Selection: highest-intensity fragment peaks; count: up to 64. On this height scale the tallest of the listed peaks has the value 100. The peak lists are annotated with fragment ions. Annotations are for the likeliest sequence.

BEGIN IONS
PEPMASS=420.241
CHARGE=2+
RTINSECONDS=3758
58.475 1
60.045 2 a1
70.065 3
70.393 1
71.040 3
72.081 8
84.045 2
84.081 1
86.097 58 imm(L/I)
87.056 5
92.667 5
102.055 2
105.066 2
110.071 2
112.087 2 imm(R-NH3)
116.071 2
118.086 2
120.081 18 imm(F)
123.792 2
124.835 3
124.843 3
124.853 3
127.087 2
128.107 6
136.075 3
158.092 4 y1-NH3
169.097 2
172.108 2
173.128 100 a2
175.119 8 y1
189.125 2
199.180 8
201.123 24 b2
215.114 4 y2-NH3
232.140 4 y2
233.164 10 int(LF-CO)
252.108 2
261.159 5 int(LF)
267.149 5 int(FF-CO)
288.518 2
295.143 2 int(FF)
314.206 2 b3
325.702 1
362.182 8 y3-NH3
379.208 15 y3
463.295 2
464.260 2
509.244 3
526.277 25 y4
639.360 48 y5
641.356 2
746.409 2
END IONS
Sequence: SILFFGR - confident
Theoretical neutral mass: 838.4701 Da
Share of listed intensity explained: 79%
Backbone bonds with an ion: 5 of 6
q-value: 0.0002
From protein: Serpin B13 (SERPINB13, Q9UIV8)
Taxon: Homo sapiens
Order not fixed by the main ion series: S1-I2

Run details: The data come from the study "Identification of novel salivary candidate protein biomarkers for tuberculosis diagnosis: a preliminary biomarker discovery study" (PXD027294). Sampled organism(s): Homo sapiens. Experimental condition: material: saliva. The proteins were cleaved with trypsin. Spectra were recorded on Q Exactive using HCD fragmentation.